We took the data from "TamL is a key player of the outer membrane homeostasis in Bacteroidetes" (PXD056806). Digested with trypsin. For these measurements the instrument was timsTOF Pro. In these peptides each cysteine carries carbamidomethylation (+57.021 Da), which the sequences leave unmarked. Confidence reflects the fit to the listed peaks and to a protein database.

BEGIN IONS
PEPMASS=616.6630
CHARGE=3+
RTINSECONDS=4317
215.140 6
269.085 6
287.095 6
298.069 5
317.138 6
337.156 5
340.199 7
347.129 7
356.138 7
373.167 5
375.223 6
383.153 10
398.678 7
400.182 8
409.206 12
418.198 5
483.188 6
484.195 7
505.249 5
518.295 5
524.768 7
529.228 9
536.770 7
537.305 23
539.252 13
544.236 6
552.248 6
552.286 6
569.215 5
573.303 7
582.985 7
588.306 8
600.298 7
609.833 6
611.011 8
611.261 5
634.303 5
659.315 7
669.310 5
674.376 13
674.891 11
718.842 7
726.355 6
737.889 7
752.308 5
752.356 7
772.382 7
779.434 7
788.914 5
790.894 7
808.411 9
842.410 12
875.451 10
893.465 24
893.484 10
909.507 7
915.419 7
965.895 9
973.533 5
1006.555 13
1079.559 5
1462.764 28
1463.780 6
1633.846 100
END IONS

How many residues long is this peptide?
The peptide is 16 residues long.

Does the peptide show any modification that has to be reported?
No modification to report.

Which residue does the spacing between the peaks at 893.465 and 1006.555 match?
Here the gap is 113.090, a match for leucine or isoleucine (L/I) with its residue mass of 113.084.

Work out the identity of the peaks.
b2 (215.140), LGND internal (400.182), y3 (409.206), b5-NH3 (484.195), EIKF internal (518.295), y4 (537.305), y11^2 (674.376), y6 (779.434), y13^2 (788.914), y14-H2O^2 (808.411), b8 (842.410), y7-H2O (875.451), y7 (893.465), y8 (1006.555), y12 (1462.764), y14 (1633.846)

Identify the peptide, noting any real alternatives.
1. TLGNDIEVINEIKFDK	confident

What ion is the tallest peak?
The ion observed at m/z 1633.846 is y14. It represents the last 14 residues (GNDIEVINEIKFDK), charge 1+.

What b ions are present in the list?
b2 and b8.